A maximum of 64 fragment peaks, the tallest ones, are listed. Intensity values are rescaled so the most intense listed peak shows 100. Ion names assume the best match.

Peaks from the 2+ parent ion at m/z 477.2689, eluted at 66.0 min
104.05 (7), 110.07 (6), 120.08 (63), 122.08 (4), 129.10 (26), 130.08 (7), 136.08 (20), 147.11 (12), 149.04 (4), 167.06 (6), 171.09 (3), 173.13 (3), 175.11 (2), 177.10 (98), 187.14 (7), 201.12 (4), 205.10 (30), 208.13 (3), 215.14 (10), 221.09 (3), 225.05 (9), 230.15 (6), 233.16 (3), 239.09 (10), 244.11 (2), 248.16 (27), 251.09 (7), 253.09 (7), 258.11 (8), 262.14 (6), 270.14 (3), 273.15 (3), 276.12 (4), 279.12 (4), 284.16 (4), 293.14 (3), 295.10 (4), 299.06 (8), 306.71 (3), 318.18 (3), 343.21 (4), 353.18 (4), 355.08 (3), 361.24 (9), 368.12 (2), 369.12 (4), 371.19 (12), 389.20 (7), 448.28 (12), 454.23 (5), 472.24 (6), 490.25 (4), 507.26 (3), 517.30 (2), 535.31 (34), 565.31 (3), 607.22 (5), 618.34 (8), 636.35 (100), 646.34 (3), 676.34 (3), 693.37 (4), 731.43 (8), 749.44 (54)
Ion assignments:
- 147.11: y1+
- 248.16: y2+
- 448.28: y4+
- 535.31: y5+
- 636.35: y6+
- 749.44: y7+
- 205.10: b2+
- 318.18: b3+
- 129.10: y1-H2O+
- 230.15: y2-H2O+
- 517.30: y5-H2O+
- 618.34: y6-H2O+
- 731.43: y7-H2O+
- 177.10: a2+
- 187.14: int(IT-CO)
- 215.14: int(IT)
- 258.11: int(TSS-H2O)
- 276.12: int(TSS)
- 389.20: int(ITSS)
- 120.08: imm F
Candidate: GFITSSLTK [0.99]
Elemental formula: C43H72N10O14; Matched intensity: 70%; Residues whose order the peaks leave open: G1-F2, S6-L7

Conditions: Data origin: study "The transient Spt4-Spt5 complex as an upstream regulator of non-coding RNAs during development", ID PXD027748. The sample analysed here came from Paramecium tetraurelia. Sample details: material: whole-cell extract; time: beginning of sexual cycle (meiosis); medium: WGP medium, then starved; extract: anti-FLAG immunoprecipitate. Enzymatic digestion was performed using trypsin. Which instrument? Q Exactive.